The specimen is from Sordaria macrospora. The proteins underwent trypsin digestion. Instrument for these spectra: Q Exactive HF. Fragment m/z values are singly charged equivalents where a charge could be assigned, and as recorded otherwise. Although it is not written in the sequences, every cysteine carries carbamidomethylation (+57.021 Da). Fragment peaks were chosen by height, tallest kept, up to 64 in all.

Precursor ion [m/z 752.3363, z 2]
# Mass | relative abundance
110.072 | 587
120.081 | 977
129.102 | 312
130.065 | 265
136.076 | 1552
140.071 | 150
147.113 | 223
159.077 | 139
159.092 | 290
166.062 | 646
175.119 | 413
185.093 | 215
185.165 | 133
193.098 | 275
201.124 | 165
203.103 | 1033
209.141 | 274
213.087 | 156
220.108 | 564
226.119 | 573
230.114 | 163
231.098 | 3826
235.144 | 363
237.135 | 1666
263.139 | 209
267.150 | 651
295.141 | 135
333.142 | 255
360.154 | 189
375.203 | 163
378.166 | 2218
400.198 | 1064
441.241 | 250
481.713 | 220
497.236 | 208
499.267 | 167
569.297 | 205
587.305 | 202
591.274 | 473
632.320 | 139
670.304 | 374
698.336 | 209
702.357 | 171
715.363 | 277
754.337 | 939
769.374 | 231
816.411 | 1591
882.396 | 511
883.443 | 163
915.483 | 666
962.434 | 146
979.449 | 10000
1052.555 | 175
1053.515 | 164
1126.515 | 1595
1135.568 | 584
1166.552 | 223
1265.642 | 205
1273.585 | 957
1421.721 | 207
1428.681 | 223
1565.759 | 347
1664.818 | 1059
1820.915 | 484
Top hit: TEFFPQYSEAER
Confidence: 0.90
PTMs: none; Error: -6.5 ppm; Matched intensity: 60%; Bonds covered: 8 of 11; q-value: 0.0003; Observed mass: 1502.658 Da
Peak assignments: y8 = 979.45, b2 = 231.10, b3 = 378.17, y9 = 1126.52, immonium Y = 136.08, a2 = 203.10, immonium F = 120.08, y10 = 1273.59, y6 = 754.34, int(PQ) = 226.12, y7 = 882.40, y5 = 591.27, y1 = 175.12, y8-NH3²⁺ = 481.71, b3-H2O = 360.15, y3 = 375.20, b2-H2O = 213.09